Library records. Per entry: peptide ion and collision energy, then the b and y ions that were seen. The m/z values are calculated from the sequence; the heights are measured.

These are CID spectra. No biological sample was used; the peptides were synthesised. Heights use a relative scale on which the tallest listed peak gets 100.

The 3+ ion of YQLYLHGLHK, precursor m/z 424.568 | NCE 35
{704.420, 1.0} [y6] {591.336, 1.0} [y5] {563.296, 6.0} [b9(2+)] {554.817, 11.0} [y9(2+)] {490.787, 100.0} [y8(2+)]
{454.277, 3.0} [y4] {434.245, 6.0} [y7(2+)] {409.713, 4.0} [b6(2+)] {405.213, 3.0} [b3] {352.714, 1.0} [y6(2+)]
{296.172, 1.0} [y5(2+)] {292.129, 28.0} [b2] {147.113, 3.0} [y1]

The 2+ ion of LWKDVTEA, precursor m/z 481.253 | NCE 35
{872.451, 4.0} [b7] {848.415, 5.0} [y7] {743.409, 8.0} [b6] {662.336, 32.0} [y6] {642.361, 5.0} [b5]
{534.241, 1.0} [y5] {436.729, 100.0} [b7(2+)] {428.266, 7.0} [b3] {424.711, 2.0} [y7(2+)] {419.214, 5.0} [y4]
{372.208, 4.0} [b6(2+)] {331.671, 3.0} [y6(2+)] {320.145, 3.0} [y3] {300.171, 17.0} [b2] {272.150, 6.0} [b4(2+)]
{219.098, 4.0} [y2]

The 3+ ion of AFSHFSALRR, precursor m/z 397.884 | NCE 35
{560.804, 9.0} [y9(2+)] {509.267, 3.0} [b9(2+)] {487.270, 100.0} [y8(2+)] {444.304, 19.0} [y3] {443.204, 1.0} [b4]
{375.224, 22.0} [y6(2+)] {374.674, 26.0} [b7(2+)] {306.145, 4.0} [b3] {301.690, 3.0} [y5(2+)] {219.113, 11.0} [b2]
{175.119, 3.0} [y1]

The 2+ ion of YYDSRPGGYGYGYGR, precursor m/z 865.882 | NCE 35
{1046.469, 19.0} [y10] {835.373, 2.0} [y7] {702.818, 3.0} [y13(2+)] {685.294, 5.0} [b5] {672.310, 1.0} [y6]
{645.305, 100.0} [y12(2+)] {601.789, 1.0} [y11(2+)] {523.738, 1.0} [y10(2+)]

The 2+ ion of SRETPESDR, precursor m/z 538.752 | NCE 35
{902.385, 32.0} [b8] {833.364, 10.0} [y7] {787.358, 2.0} [b7] {704.321, 8.0} [y6] {700.326, 16.0} [b6]
{603.273, 13.0} [y5] {571.283, 1.0} [b5] {506.221, 100.0} [y4] {495.236, 4.0} [y8(2+)] {474.231, 10.0} [b4]
{451.696, 2.0} [b8(2+)] {417.185, 3.0} [y7(2+)] {394.183, 2.0} [b7(2+)] {377.178, 11.0} [y3] {373.183, 4.0} [b3]
{286.145, 2.0} [b5(2+)] {244.140, 4.0} [b2] {175.119, 12.0} [y1]

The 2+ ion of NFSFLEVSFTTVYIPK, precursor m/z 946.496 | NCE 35
{1745.879, 13.6} [b15] {1648.826, 100.0} [b14] {1630.873, 45.5} [y14] {1535.742, 22.7} [b13] {1396.772, 18.2} [y12]
{1372.678, 13.6} [b12] {1283.688, 22.7} [y11] {1273.610, 4.5} [b11] {1172.562, 13.6} [b10] {1154.646, 31.8} [y10]
{1071.515, 9.1} [b9] {1055.577, 54.5} [y9] {968.545, 36.4} [y8] {924.446, 54.5} [b8] {889.474, 31.8} [y15(2+)]
{837.414, 31.8} [b7] {821.477, 27.3} [y7] {815.940, 9.1} [y14(2+)] {772.424, 9.1} [y13(2+)] {738.346, 9.1} [b6]
{720.429, 36.4} [y6] {698.890, 9.1} [y12(2+)] {619.381, 9.1} [y5] {609.303, 13.6} [b5] {520.313, 45.5} [y4]
{357.250, 22.7} [y3]

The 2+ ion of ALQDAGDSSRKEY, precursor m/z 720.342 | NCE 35
{1255.555, 8.0} [y11] {1129.560, 15.0} [b11] {1127.496, 48.0} [y10] {1012.469, 72.0} [y9] {1001.465, 14.0} [b10]
{941.432, 72.0} [y8] {884.411, 18.0} [y7] {769.384, 87.0} [y6] {758.332, 1.0} [b8] {684.823, 22.0} [y12(2+)]
{682.352, 10.0} [y5] {671.299, 17.0} [b7] {629.805, 100.0} [b12(2+)] {628.281, 39.0} [y11(2+)] {595.320, 6.0} [y4]
{565.283, 4.0} [b11(2+)] {564.252, 10.0} [y10(2+)] {556.273, 6.0} [b6] {506.738, 24.0} [y9(2+)] {499.251, 8.0} [b5]
{471.220, 5.0} [y8(2+)] {439.219, 5.0} [y3] {428.214, 15.0} [b4] {385.196, 5.0} [y6(2+)] {313.187, 5.0} [b3]

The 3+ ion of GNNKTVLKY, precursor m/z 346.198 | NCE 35
{623.376, 1.0} [y5] {614.326, 3.0} [b6] {522.329, 22.0} [y4] {515.257, 8.0} [b5] {490.282, 1.0} [y8(2+)]
{433.261, 29.0} [y7(2+)] {428.256, 3.0} [b8(2+)] {423.260, 100.0} [y3] {414.210, 4.0} [b4] {376.239, 2.0} [y6(2+)]
{364.208, 2.0} [b7(2+)] {312.192, 4.0} [y5(2+)] {310.176, 7.0} [y2] {307.666, 23.0} [b6(2+)] {286.115, 4.0} [b3]
{261.668, 66.0} [y4(2+)] {258.132, 11.0} [b5(2+)] {212.134, 11.0} [y3(2+)] {207.608, 1.0} [b4(2+)] {182.081, 4.0} [y1]
{172.072, 6.0} [b2] {155.592, 3.0} [y2(2+)]

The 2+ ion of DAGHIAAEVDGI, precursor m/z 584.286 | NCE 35
{1036.469, 30.0} [b11] {981.500, 4.0} [y10] {979.448, 50.0} [b10] {864.421, 100.0} [b9] {787.420, 3.0} [y8]
{765.353, 84.0} [b8] {674.336, 4.0} [y7] {636.310, 34.0} [b7] {603.298, 11.0} [y6] {565.273, 19.0} [b6]
{532.261, 22.0} [y5] {526.772, 4.0} [y11(2+)] {518.738, 91.0} [b11(2+)] {494.236, 7.0} [b5] {491.254, 5.0} [y10(2+)]
{490.228, 21.0} [b10(2+)] {462.743, 2.0} [y9(2+)] {432.714, 22.0} [b9(2+)] {403.219, 25.0} [y4] {383.180, 4.0} [b8(2+)]
{381.152, 3.0} [b4] {304.150, 24.0} [y3] {283.140, 10.0} [b6(2+)] {189.123, 12.0} [y2] {187.071, 2.0} [b2]

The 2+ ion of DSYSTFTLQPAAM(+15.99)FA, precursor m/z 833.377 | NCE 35
{1429.630, 4.0} [b13] {1300.624, 2.0} [y12] {1282.595, 4.0} [b12] {1213.592, 3.0} [y11] {1211.558, 3.0} [b11]
{1112.544, 6.0} [y10] {1043.468, 62.0} [b9] {965.476, 46.0} [y9] {915.409, 46.0} [b8] {864.428, 7.0} [y8]
{802.325, 11.0} [b7] {751.344, 69.0} [y7] {701.278, 17.0} [b6] {623.286, 100.0} [y6] {455.196, 2.0} [y4]
{453.162, 1.0} [b4] {384.159, 3.0} [y3]

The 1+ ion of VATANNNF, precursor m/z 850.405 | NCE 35
{751.337, 4.0} [y7] {685.326, 49.0} [b7] {680.300, 100.0} [y6] {579.252, 28.0} [y5] {571.283, 24.0} [b6]
{508.215, 33.0} [y4] {457.241, 18.0} [b5] {394.172, 8.0} [y3] {343.198, 4.0} [b4] {280.129, 2.0} [y2]
{272.160, 1.0} [b3]